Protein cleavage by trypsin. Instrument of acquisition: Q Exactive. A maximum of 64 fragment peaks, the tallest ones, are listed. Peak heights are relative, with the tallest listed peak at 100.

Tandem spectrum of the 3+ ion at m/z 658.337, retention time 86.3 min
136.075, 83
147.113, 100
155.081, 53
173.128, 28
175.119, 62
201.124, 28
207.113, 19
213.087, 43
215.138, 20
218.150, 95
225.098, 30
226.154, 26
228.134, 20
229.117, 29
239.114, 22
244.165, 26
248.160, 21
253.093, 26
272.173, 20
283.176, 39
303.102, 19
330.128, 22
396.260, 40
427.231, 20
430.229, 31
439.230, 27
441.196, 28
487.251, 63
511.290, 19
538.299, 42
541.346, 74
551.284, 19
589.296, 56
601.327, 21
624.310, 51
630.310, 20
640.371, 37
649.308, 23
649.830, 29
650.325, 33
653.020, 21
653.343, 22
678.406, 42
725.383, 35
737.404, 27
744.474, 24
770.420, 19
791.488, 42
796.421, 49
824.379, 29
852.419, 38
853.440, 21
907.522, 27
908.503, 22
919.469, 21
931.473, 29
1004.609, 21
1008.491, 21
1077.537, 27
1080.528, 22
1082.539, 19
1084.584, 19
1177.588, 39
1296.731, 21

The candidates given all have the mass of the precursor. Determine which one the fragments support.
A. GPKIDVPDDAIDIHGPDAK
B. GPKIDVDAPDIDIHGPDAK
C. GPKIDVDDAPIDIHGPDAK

Candidate B. b and y ions with a match: 12 for A, 16 for B and 13 for C.

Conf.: 99%
Labelled peaks: {"y1": 147.113, "b2": 155.081, "y2-NH3": 201.124, "y2": 218.150, "b3": 283.176, "int. DVD": 330.128, "b4": 396.260, "y4": 430.229, "int. PDID": 441.196, "y5": 487.251, "b5": 511.290, "y11++": 589.296, "y6": 624.310, "b7": 725.383, "b8": 796.421, "y8": 852.419, "b10": 1008.491, "y10": 1080.528, "y11": 1177.588}